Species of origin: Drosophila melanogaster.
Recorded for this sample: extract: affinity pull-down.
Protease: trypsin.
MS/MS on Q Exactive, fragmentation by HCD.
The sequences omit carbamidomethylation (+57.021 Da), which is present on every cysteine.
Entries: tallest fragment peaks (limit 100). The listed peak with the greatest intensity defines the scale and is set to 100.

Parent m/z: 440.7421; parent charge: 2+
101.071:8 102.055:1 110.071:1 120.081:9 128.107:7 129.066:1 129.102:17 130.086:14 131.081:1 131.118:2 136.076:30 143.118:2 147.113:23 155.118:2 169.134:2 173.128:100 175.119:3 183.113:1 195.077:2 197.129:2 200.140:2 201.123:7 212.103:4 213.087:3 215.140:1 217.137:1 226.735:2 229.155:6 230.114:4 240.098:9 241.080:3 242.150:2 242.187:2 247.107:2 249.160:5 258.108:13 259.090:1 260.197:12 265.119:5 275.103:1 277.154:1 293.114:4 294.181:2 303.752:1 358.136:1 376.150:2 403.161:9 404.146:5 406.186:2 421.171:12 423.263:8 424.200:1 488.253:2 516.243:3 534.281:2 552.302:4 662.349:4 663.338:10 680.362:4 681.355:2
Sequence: SLQEYLK
Reliability: very strong, 99%
Close rivals: none
Modified residues: none | Elemental formula: C40H65N9O13 | Theoretical neutral mass: 879.4702 Da | Matched intensity: 79% | Backbone bonds with an ion: 5 of 6 | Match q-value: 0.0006 | Protein: Aminopeptidase (Dmel\CG31198, Q8IN25) | Neutral mass: 879.470 Da | Residues whose order the peaks leave open: S1-L2
Peak assignments:
* 101.07 = immonium Q
* 102.06 = immonium E
* 129.10 = y1-H2O
* 130.09 = y1-NH3
* 136.08 = immonium Y
* 147.11 = y1
* 173.13 = a2
* 183.11 = b2-H2O
* 201.12 = b2
* 230.11 = int. QE-CO
* 240.10 = int. QE-H2O
* 242.15 = int. LQ
* 242.19 = y2-H2O
* 249.16 = int. YL-CO
* 258.11 = int. QE
* 260.20 = y2
* 265.12 = int. EY-CO
* 275.10 = int. EY-H2O
* 277.15 = int. YL
* 293.11 = int. EY
* 403.16 = int. QEY-H2O
* 421.17 = int. QEY
* 423.26 = y3
* 552.30 = y4
* 662.35 = y5-H2O
* 663.34 = y5-NH3
* 680.36 = y5